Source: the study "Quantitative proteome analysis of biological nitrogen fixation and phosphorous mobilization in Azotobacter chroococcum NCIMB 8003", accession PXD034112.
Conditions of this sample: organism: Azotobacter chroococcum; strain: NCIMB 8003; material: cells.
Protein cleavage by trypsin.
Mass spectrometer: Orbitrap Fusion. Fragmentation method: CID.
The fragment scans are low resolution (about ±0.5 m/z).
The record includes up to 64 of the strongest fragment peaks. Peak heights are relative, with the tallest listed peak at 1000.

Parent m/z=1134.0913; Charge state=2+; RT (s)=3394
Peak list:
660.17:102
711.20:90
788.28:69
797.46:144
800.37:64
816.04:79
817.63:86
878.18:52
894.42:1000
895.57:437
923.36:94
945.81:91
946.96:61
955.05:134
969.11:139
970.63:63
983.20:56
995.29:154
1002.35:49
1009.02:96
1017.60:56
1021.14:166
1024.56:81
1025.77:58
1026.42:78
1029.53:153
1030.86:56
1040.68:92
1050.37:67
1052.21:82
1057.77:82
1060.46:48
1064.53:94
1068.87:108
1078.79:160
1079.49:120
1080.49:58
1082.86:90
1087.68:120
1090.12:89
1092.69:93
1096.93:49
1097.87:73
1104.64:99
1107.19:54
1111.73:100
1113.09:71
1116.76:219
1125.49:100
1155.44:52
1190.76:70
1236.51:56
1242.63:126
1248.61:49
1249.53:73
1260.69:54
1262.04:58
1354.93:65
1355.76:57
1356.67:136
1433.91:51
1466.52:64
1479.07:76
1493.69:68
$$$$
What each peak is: 660.17: y_6+; 797.46: y_7+; 894.42: y_8+; 1078.79: y_10+; 1248.61: y_12+; 1433.91: y_14+; 1260.69: b_13+; 1002.35: b_10-NH3+; 1242.63: b_13-H2O+; 1356.67: b_14-NH3+; 895.57: y_8+ isotope
Suggested sequence: EAQGSTFLGQGIAIPHGTPETR
Match confidence: 0.90
Molecular formula: C98H155N29O33